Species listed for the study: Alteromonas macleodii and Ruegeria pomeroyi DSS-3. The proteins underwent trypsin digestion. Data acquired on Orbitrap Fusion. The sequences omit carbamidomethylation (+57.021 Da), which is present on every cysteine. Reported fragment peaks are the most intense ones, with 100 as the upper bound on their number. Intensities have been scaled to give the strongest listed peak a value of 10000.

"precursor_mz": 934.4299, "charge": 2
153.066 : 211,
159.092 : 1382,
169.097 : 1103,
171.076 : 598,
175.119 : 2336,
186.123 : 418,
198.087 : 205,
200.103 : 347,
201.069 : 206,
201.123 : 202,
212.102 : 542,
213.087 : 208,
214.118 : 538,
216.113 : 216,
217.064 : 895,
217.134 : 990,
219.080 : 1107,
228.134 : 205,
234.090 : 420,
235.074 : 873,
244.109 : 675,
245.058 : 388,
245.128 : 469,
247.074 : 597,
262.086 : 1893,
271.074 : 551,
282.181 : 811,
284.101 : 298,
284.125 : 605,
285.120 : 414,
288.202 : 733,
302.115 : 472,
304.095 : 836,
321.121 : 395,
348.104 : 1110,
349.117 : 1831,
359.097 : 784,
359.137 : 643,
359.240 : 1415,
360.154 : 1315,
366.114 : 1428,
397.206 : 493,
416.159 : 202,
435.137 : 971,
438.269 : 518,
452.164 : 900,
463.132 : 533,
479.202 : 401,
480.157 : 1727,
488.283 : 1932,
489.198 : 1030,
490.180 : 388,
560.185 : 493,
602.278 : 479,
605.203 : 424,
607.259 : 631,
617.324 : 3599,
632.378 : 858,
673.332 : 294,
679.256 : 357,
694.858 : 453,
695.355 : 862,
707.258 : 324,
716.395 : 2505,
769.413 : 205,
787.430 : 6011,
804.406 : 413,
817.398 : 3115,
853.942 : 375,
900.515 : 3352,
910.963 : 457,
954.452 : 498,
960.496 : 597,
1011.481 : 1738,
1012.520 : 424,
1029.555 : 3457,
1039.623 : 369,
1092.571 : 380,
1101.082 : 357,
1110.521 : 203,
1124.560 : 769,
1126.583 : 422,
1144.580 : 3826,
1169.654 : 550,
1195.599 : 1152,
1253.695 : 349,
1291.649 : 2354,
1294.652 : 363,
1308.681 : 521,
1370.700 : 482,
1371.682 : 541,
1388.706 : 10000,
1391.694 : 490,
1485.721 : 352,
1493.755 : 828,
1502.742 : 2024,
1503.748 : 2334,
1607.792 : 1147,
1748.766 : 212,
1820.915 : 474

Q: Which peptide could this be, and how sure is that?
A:
* M(+15.99)SMNPFDEIAVEEAIR (0.90)
* MSM(+15.99)NPFDEIAVEEAIR (0.10)
Positional isomers that this scan does not fully resolve.

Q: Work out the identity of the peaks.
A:
171.076,b2-CH4SO+
175.119,y1+
201.069,int. SM-H2O
212.102,int. NP
217.064,b2-H2O+
217.134,int. PF-CO
219.080,int. SM
235.074,b2+
245.128,int. PF
288.202,y2+
302.115,b3-CH4SO+
348.104,b3-H2O+
359.240,y3+
360.154,int. PFD
366.114,b3+
416.159,b4-CH4SO+
452.164,a4+
463.132,b4-NH3+
480.157,b4+
488.283,y4+
489.198,int. PFDE
560.185,b5-NH3+
602.278,int. PFDEI
617.324,y5+
694.858,y12++
707.258,b6-NH3+
716.395,y6+
769.413,y7-H2O+
787.430,y7+
817.398,y14++
900.515,y8+
1012.520,y9-NH3+
1029.555,y9+
1144.580,y10+
1291.649,y11+
1370.700,y12-H2O+
1371.682,y12-NH3+
1388.706,y12+
1485.721,y13-NH3+
1502.742,y13+
1503.748,y13+ M+1

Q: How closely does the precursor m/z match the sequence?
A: The calculated m/z is 934.4319, so the error is -2.1 ppm.

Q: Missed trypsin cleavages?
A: Zero missed sites.

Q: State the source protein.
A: Electron transfer flavoprotein subunit beta (etfB, Q5LVI1, Ruegeria pomeroyi), residues 33 to 48.

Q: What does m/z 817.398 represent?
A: m/z 817.398 is y14++: the last 14 residues (MNPFDEIAVEEAIR), charge 2+.